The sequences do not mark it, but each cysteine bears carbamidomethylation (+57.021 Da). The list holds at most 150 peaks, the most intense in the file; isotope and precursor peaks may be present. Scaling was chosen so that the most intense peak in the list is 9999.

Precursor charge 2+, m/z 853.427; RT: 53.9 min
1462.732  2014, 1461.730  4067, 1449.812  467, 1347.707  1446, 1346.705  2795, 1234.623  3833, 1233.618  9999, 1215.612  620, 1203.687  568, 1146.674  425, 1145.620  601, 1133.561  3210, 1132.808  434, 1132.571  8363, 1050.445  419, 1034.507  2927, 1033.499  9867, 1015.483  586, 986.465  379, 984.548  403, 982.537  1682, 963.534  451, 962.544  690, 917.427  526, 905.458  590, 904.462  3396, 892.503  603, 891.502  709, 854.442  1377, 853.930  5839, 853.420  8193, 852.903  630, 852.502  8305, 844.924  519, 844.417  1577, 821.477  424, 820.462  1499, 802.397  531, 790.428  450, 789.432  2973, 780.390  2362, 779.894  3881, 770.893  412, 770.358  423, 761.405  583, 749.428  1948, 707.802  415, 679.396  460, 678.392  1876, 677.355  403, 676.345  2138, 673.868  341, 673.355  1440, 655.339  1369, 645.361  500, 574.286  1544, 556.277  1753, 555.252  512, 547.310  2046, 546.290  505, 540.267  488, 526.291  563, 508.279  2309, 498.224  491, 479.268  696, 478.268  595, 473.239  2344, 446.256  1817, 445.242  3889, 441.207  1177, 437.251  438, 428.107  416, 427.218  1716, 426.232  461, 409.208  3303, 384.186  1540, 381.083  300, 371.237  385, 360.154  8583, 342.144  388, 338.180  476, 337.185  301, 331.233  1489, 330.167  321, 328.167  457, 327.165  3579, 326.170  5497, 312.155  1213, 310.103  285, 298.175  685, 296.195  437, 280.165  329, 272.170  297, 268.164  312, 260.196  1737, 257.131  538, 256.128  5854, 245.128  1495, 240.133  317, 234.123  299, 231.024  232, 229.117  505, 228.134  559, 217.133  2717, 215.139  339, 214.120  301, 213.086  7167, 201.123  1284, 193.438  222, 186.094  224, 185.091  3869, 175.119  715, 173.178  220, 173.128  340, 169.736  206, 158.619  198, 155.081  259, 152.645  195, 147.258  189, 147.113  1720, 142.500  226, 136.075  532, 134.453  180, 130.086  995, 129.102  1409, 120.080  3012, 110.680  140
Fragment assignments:
y1 147.113
y2 260.196
y3 331.233
y4 446.256
y5 547.310
y6 676.345
y7 789.432
y8 904.462
y9 1033.499
y10 1132.571
y11 1233.618
y12 1346.705
y13 1461.730
y14^2 779.894
b2 245.128
b3 360.154
b4 473.239
b5 574.286
b6 673.355
b7 802.397
b8 917.427
y1-18 129.102
y1-17 130.086
y9-18 1015.483
y11-18 1215.612
y14-18^2 770.893
b3-18 342.144
b5-18 556.277
b6-18 655.339
a2 217.133
a4 445.242
a5 546.290
a6 645.361
p-18^2 844.417
internal TV-28 173.128
internal PD-28 185.091
internal TV 201.123
internal PD 213.086
internal LT 215.139
internal DL 229.117
internal DLT-18 312.155
internal PDL 326.170
internal DLT 330.167
internal PDLT 427.218
imm(F) 120.080
internal PD-28 isotope 186.094
y6 isotope 677.355
y14^2 isotope 780.390
p-18^2 isotope 844.924
y8 isotope 905.458
y9 isotope 1034.507
y11 isotope 1234.623
y12 isotope 1347.707
y13 isotope 1462.732
Call: FPDLTVEDLETDALK [almost certain, 99%]
Molecular formula: C76H120N16O28
Theoretical neutral mass: 1704.8458 Da
Explained intensity: 63%
From protein: Protein phosphatase Slingshot homolog 2 (SSH2, Q76I76)
Organism: Homo sapiens
Neutral mass: 1704.839 Da
Residues the ladder does not order: none

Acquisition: The sample material stems from Homo sapiens. The digesting enzyme was trypsin. Ions fragmented via HCD.